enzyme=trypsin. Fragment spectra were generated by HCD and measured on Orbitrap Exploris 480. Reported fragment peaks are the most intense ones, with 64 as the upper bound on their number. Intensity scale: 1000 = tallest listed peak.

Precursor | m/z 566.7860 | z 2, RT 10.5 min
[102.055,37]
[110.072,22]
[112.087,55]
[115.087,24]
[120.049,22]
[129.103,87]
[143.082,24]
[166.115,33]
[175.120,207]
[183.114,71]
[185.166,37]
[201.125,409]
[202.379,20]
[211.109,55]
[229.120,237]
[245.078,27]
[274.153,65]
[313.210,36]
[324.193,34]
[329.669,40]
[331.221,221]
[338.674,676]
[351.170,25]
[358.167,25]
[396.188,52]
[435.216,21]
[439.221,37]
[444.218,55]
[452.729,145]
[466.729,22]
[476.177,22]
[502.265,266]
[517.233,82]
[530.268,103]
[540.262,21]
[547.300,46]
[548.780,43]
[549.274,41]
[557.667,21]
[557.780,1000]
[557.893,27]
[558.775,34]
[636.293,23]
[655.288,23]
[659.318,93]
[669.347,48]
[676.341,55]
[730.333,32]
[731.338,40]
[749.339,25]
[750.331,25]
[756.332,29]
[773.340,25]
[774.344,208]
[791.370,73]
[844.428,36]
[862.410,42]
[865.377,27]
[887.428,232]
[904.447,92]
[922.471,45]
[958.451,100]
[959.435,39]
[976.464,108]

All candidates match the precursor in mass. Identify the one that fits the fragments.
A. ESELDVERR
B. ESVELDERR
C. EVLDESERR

Answer: C
How many b and y ions does each candidate match? 4 for A, 4 for B and 13 for C.

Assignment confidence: confident, 99%
Annotation: y1 175.120, y2 331.221, y4 547.300, y4 2+ 274.153, y5 676.341, y5 2+ 338.674, y6 791.370, y6 2+ 396.188, y7 904.447, y7 2+ 452.729, y8 2+ 502.265, b2 229.120, b8 958.451, y2-H2O 313.210, y4-NH3 530.268, y5-NH3 659.318, y5-H2O 2+ 329.669, y6-NH3 774.344, y7-NH3 887.428, y7-NH3 2+ 444.218, b2-H2O 211.109, b3-H2O 324.193, b4-H2O 439.221, a1 102.055, a2 201.125, p-H2O 2+ 557.780, internal DE 245.078, imm(R-NH3) 112.087